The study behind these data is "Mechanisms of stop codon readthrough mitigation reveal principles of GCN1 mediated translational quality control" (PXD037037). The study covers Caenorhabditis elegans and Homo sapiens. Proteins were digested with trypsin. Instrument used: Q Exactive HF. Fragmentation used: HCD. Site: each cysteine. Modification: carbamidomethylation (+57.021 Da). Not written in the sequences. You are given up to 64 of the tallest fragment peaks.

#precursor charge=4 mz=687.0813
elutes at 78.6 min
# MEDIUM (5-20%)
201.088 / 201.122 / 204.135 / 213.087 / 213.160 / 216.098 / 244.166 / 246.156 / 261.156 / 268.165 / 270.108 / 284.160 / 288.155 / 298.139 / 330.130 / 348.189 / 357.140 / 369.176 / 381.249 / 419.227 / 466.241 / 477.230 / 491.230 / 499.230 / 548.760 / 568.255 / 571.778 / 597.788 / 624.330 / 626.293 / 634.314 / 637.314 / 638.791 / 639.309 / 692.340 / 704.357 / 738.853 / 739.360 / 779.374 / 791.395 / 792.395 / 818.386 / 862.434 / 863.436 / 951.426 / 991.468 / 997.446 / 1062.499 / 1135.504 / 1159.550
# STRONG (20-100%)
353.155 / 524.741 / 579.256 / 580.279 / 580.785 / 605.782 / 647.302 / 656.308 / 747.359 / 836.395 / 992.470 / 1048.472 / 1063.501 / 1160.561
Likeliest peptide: TNHIGH[Oxidation]TGYVNTVTVSPDGSLCASGGK
Estimated probability: 0.70
Next best: n/a
Precursor neutral mass: 2744.296 Da
Explained peaks: y11 1048.472, b12-H2O++ 647.302, y11++ 524.741, y6 579.256, b12++ 656.308, y9 836.395, b11++ 605.782, b14-H2O++ 747.359, b3 353.155, y10 951.426, b2 216.098, y4 348.189, int PD 213.087, int TV 201.122, y5 419.227, y7 692.340, y12 1135.504, b9++ 499.230, y8 779.374, b4 466.241, int PDG 270.108, y12++ 568.255, b10++ 548.760, y3 261.156, int VSP 284.160, int TVS 288.155, b18+++ 637.314, y9-H2O 818.386, int SPDG 357.140, y2 204.135, b9 997.446